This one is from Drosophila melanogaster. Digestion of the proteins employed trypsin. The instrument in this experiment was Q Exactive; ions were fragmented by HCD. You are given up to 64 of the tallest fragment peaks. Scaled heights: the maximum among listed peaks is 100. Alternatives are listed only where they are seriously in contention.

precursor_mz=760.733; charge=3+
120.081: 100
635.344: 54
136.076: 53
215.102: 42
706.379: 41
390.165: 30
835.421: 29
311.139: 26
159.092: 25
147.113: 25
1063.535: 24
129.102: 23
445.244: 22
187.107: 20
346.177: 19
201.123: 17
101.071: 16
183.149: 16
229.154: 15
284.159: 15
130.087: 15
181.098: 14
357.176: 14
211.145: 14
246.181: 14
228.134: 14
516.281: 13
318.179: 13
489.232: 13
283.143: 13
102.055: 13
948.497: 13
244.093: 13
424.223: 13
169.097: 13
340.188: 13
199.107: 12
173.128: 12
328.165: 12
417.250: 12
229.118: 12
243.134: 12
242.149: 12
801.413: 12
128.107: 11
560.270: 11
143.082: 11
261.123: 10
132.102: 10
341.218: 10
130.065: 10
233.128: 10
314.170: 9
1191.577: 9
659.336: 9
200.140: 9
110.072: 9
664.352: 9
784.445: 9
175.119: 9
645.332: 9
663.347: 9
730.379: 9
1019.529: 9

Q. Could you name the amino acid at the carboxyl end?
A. K = lysine.

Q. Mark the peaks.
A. 101.071 (Imm-Q), 102.055 (Imm-E), 120.081 (Imm-F), 129.102 (y1-H2O), 130.087 (y1-NH3), 136.076 (Imm-Y), 147.113 (y1), 169.097 (AP internal), 181.098 (PT-H2O internal), 187.107 (a2), 199.107 (PT internal), 201.123 (DL-CO internal), 215.102 (b2), 229.118 (DL internal), 229.154 (y2-NH3), 233.128 (PY-CO internal), 242.149 (LQ internal), 243.134 (LE internal), 244.093 (QD internal), 246.181 (y2), 261.123 (PY internal), 314.170 (b3), 318.179 (y5²⁺), 328.165 (PTF-H2O internal), 346.177 (PTF internal), 357.176 (LQD internal), 390.165 (PYE internal), 445.244 (VPTF internal), 489.232 (PYEV internal), 516.281 (PTFVA internal), 635.344 (y5), 659.336 (b6), 663.347 (PTFVAF internal), 706.379 (y6), 835.421 (y7), 948.497 (y8), 1063.535 (y9), 1191.577 (y10)

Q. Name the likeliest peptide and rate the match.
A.
1. VDVPTFVAFLQDLEAPYEVK (99%)

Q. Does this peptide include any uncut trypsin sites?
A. It has none.